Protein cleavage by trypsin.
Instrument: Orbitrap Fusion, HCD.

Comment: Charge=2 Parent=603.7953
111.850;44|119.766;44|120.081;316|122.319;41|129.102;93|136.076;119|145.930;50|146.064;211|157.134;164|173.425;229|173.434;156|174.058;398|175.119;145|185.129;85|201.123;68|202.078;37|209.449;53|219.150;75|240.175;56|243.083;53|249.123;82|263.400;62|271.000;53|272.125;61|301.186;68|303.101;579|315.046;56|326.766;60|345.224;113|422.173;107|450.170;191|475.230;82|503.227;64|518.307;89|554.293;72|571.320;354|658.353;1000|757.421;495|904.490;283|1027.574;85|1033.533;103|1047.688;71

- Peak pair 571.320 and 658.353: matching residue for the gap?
  It works out to 87.033, which fits serine (S) (residue mass 87.032).

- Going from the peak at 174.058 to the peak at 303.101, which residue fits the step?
  The interval measures 129.043 and matches glutamate (E), residue mass 129.043.

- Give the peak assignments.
  120.081 immonium F, 146.064 a1, 174.058 b1, 175.119 y1, 303.101 b2, 345.224 y3, 422.173 a3, 450.170 b3, 554.293 y5-NH3, 571.320 y5, 658.353 y6, 757.421 y7, 904.490 y8, 1033.533 y9

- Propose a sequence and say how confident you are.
  (ac)-MEFVSPEGLR
Conf.: very strong
Alternatives: none in contention

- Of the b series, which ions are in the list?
  b1, b2 and b3.

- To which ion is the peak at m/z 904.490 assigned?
  Ion y8 is the peak at m/z 904.490: the last 8 residues (FVSPEGLR), charge 1+.

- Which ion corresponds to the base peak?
  The ion observed at m/z 658.353 is y6. It represents the last 6 residues (SPEGLR), charge 1+.